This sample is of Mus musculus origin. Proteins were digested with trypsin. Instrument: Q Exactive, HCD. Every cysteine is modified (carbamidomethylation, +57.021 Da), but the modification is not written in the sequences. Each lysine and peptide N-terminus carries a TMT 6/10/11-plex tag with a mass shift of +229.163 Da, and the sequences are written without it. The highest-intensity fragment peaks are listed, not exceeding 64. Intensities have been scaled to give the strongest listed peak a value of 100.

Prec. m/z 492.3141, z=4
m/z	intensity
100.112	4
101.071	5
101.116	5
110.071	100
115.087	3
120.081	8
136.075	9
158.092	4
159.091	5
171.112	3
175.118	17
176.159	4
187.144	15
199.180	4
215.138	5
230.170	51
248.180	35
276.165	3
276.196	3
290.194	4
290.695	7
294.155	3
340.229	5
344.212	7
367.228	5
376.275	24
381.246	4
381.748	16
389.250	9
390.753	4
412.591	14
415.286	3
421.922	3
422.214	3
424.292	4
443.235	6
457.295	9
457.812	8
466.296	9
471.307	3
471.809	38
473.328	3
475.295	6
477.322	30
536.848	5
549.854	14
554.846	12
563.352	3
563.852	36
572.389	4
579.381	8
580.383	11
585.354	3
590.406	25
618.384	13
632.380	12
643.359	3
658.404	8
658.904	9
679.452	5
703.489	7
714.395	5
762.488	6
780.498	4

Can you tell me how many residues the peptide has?
A total of 12 residues.

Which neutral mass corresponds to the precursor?
With 1.00728 as the proton mass, (m/z − 1.00728) × 4 = 1965.227 Da.

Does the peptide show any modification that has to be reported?
No, none to report.

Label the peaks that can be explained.
376.28 y1 | 477.32 y2 | 590.41 y3 | 703.49 y4 | 344.21 b1 | 457.30 b2 | 585.35 b4 | 471.81 b5 2+ | 563.85 b7 2+ | 632.38 b8 2+ | 421.92 b8 3+ | 554.85 b7-H2O 2+ | 187.14 int LT-CO | 215.14 int LT | 415.29 int GK | 110.07 imm(H) | 230.17 cleaved tag

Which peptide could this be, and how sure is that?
{"NIAGKPSHLLTK": "high, 99%"}

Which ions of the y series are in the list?
y1, y2, y3 and y4.

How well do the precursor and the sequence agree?
The calculated m/z is 492.3159, so the error is -3.6 ppm.

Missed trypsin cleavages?
None.

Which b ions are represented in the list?
b1, b2, b4, b5, b7 and b8.